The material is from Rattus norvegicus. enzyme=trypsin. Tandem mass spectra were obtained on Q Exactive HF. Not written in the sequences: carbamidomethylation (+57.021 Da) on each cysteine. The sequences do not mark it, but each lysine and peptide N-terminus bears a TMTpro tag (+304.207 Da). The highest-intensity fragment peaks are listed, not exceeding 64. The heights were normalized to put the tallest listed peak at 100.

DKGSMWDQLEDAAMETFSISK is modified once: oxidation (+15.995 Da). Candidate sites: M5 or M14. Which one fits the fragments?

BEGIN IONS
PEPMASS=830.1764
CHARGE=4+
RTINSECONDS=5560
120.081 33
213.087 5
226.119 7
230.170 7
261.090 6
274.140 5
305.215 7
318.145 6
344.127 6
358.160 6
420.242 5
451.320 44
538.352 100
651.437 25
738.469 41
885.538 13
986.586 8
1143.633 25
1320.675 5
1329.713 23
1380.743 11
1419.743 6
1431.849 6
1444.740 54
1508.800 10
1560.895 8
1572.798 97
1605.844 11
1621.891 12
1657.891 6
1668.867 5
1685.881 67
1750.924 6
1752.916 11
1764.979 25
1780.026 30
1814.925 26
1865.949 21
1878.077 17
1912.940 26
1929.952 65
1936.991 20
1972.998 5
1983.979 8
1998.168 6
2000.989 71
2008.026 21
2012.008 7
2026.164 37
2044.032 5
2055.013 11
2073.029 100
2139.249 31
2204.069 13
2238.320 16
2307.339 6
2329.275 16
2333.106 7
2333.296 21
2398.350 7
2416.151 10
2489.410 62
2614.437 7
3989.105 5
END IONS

The site of modification is M5; the peptide is DKGSM[Oxidation]WDQLEDAAMETFSISK. ion(s): b8 at 1572.798, b9 at 1685.881 and b12 at 2000.989 | fits: M5 | does not fit: M14.

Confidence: 99%
Explained peaks: y2 at 538.352; b8 at 1572.798; b12 at 2000.989; b9 at 1685.881; b11 at 1929.952; b7 at 1444.740; y1 at 451.320; y4 at 738.469; immonium F at 120.081; b10 at 1814.925; b11-NH3 at 1912.940; y3 at 651.437; b5 at 1143.633; b6 at 1329.713; b13-CH4SO at 2008.026; b11-CH4SO at 1865.949; b12-CH4SO at 1936.991; y5 at 885.538; b9-CH4SO at 1621.891; b13-NH3 at 2055.013; b7-CH4SO at 1380.743; b8-CH4SO at 1508.800; b16-NH3 at 2416.151; b12-NH3 at 1983.979; y6 at 986.586; whole tag at 305.215; internal ME at 261.090; a9 at 1657.891; internal LED at 358.160; b10-CH4SO at 1750.924; b1 at 420.242; a12 at 1972.998; b9-NH3 at 1668.867